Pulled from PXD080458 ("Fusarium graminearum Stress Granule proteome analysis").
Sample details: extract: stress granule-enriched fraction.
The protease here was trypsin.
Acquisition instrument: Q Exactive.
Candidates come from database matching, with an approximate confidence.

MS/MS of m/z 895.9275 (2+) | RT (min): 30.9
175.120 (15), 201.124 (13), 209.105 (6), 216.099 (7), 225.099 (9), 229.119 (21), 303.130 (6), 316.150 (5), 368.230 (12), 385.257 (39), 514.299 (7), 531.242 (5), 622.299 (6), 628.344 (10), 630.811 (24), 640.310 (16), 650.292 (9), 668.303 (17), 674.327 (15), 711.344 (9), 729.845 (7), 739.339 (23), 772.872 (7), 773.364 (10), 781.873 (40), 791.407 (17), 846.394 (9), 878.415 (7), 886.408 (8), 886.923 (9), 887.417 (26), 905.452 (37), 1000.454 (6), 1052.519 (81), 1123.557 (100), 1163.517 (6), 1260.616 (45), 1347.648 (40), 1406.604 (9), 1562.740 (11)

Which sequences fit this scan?
VESQSHAFNYNEPLR (confidence 0.99)

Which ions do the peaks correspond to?
1123.557 (y9), 1052.519 (y8), 1260.616 (y10), 1347.648 (y11), 781.873 (y13(2+)), 385.257 (y3), 905.452 (y7), 887.417 (p-NH3(2+)), 630.811 (y10(2+)), 739.339 (b7), 229.119 (b2), 791.407 (y6), 668.303 (b6), 640.310 (a6), 674.327 (y11(2+)), 175.120 (y1), 201.124 (a2), 368.230 (y3-NH3), 1562.740 (y13), 628.344 (y5), 773.364 (y13-NH3(2+)), 1406.604 (b12), 886.923 (p-H2O(2+)), 846.394 (y14(2+)), 650.292 (b6-H2O), 711.344 (a7), 225.099 (int. SH), 886.408 (b8), 514.299 (y4), 729.845 (y12-NH3(2+)), 216.099 (int. SQ), 772.872 (y13-H2O(2+)), 622.299 (y10-NH3(2+)), 1000.454 (b9), 303.130 (int. SQS), 209.105 (int. HA), 1163.517 (b10), 531.242 (b5), 316.150 (b3)

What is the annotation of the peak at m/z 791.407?
The peak at m/z 791.407 belongs to y6, i.e. the last 6 residues (YNEPLR), charge 1+.

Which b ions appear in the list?
b2, b3, b5, b6, b7, b8, b9, b10 and b12.